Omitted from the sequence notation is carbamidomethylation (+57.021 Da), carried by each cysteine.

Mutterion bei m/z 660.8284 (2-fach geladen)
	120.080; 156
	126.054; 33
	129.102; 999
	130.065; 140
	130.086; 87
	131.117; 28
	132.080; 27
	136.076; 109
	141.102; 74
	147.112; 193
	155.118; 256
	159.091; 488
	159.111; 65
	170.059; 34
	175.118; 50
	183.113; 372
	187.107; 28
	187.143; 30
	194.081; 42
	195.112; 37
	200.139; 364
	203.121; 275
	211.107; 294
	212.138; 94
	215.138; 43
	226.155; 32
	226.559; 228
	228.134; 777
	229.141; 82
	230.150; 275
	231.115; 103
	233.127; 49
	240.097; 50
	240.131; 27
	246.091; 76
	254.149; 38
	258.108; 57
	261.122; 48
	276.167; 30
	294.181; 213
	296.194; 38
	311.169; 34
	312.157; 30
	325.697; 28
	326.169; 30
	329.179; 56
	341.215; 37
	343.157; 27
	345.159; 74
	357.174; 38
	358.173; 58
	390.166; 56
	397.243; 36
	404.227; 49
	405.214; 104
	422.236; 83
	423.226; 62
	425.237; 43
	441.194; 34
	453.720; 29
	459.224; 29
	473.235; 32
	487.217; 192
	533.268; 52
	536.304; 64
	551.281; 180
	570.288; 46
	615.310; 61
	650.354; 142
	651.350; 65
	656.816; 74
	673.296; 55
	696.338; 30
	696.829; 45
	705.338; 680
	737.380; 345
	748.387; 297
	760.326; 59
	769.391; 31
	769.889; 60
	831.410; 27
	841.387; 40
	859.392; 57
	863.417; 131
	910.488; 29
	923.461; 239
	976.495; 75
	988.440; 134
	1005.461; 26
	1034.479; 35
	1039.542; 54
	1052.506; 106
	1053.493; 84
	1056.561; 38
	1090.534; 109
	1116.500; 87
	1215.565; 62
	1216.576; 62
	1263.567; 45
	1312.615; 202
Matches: {"VMNIDPDLFEK": "moderate", "VMNIDPDLEFK": "very low"}
The order of two neighbouring residues is in doubt.
Ions assigned (top candidate): {"129.102": "y1-H2O", "748.387": "y6", "203.121": "a2", "147.112": "y1", "120.080": "imm(F)", "863.417": "y7", "1090.534": "y9", "405.214": "y3-H2O", "231.115": "b2", "130.086": "y1-NH3", "976.495": "y8", "345.159": "b3", "536.304": "y4", "423.226": "y3", "326.169": "y5²⁺"}
Probable second peptide in the scan: LNLTKPPYEWSVEQFK, charge 3, m/z 660.35; its peaks: b2 228.134, y2 294.181, b3 341.215, y3 422.236, y4 551.281, y6 737.380, y7 923.461, y8 1052.506, y9 1215.565, y10 1312.615

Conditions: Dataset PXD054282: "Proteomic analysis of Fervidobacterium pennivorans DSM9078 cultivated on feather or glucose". Sample from Fervidobacterium pennivorans DSM 9078. Recorded for this sample: strain: DSM 9078; genome: CP003260. Digestion was done with trypsin. Instrument used: Orbitrap Exploris 480.